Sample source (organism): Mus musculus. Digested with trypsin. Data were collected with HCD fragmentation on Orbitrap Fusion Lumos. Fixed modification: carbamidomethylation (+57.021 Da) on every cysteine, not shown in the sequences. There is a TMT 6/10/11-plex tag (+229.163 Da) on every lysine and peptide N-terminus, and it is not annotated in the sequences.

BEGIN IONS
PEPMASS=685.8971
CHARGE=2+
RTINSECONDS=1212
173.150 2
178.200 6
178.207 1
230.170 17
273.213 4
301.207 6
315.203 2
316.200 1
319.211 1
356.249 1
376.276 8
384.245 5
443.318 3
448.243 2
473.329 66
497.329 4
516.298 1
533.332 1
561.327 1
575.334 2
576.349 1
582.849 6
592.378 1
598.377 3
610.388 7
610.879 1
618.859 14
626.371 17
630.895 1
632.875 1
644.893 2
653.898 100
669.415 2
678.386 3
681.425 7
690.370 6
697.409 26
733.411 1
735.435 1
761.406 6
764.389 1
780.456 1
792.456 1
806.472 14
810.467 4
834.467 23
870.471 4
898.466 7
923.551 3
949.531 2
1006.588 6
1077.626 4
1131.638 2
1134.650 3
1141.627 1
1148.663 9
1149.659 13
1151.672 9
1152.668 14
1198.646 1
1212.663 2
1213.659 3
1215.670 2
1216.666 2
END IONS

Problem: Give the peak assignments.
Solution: 230.170 tag ion | 273.213 a1 | 301.207 b1 | 376.276 y1 | 384.245 b2-64 | 448.243 b2 | 473.329 y2 | 497.329 b3-64 | 533.332 a3 | 561.327 b3 | 592.378 y3-18 | 610.388 y3 | 626.371 b4-64 | 653.898 prec-64^2 | 681.425 y4 | 690.370 b4 | 697.409 b5-64 | 733.411 a5 | 761.406 b5 | 792.456 y5-18 | 810.467 y5 | 834.467 b6-64 | 870.471 a6 | 898.466 b6 | 923.551 y6 | 1006.588 y7-64

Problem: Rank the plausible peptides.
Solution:
1. AM[Oxidation]LEAHPK | 99%

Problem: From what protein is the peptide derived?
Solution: L-gulonolactone oxidase (Gulo, P58710), residues 325 to 332.